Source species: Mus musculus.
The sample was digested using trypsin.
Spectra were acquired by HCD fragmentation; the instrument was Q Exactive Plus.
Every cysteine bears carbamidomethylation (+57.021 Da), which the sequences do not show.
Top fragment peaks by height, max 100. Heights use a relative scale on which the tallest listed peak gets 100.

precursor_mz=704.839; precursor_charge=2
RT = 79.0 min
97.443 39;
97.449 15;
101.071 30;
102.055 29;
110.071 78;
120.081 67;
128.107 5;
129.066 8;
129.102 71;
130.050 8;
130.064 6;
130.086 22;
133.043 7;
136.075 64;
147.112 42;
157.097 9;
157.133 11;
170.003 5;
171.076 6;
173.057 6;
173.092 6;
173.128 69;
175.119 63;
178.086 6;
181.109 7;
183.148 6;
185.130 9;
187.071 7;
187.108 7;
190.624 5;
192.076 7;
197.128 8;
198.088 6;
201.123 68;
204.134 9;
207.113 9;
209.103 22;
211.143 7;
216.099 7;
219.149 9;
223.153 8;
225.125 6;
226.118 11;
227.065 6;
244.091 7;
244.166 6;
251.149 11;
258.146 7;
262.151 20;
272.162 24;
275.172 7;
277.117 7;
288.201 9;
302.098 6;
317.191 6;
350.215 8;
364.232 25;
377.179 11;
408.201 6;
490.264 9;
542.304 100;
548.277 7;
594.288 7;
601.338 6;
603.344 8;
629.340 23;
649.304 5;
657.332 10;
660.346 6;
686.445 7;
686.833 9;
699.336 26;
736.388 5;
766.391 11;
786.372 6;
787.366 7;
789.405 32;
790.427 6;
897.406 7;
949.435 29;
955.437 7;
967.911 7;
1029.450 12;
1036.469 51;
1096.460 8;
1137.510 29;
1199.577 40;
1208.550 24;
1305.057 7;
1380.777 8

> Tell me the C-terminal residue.
R = arginine.

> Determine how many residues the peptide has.
Number of residues: 13.

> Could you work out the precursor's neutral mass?
By the relation M = (m/z − 1.00728) × 2, M is 1407.663 Da.

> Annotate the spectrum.
102.055 -> imm E; 133.043 -> imm C(cam); 173.128 -> a2; 175.119 -> y1; 201.123 -> b2; 244.166 -> a3; 272.162 -> b3; 377.179 -> y3; 490.264 -> y4; 603.344 -> y5; 789.405 -> y7; 949.435 -> y8; 1036.469 -> y9; 1137.510 -> y10; 1208.550 -> y11

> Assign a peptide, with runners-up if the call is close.
SLATSCGEILSDR 0.99

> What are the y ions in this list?
y1, y3, y4, y5, y7, y8, y9, y10 and y11.